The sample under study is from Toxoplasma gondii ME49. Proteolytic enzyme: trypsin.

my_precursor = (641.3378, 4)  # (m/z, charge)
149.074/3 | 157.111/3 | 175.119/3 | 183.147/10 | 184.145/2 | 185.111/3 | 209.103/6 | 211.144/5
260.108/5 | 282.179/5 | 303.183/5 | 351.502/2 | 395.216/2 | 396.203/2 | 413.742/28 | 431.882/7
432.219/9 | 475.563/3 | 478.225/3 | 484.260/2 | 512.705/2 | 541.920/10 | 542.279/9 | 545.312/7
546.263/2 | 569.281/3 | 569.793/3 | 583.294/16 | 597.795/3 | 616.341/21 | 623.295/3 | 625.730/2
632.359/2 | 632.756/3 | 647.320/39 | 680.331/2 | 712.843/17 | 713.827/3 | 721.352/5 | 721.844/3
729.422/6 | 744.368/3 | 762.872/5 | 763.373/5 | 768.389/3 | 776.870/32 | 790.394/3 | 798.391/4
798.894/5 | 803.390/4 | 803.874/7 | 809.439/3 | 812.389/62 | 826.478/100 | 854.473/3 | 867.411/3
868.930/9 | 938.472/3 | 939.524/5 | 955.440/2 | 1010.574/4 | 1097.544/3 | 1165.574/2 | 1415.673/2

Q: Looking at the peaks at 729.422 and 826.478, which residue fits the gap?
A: Gap 97.056: proline (P), residue mass 97.053.

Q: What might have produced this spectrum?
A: HANYDRPTPIQMQAIPIALEQR [0.99]

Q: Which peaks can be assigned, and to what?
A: 175.119 [y1], 183.147 [internal PI-28], 209.103 [b2], 211.144 [internal PI], 260.108 [internal QM], 282.179 [internal AIP], 351.502 [b9^3+], 413.742 [y7^2+], 431.882 [b11^3+], 432.219 [y3], 475.563 [b12^3+], 478.225 [b8^2+], 583.294 [b10^2+], 616.341 [y5], 647.320 [b11^2+], 712.843 [b12^2+], 729.422 [y6], 776.870 [b13^2+], 803.390 [b14-18^2+], 803.874 [b14-17^2+], 812.389 [b14^2+], 826.478 [y7], 868.930 [b15^2+], 955.440 [b8], 1165.574 [b10]

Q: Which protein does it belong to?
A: RNA helicase (TGME49_298020, S8GUE5), residues 754 to 775.

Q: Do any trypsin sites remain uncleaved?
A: No missed sites.

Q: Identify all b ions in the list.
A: b2, b8, b9, b10, b11, b12, b13, b14 and b15.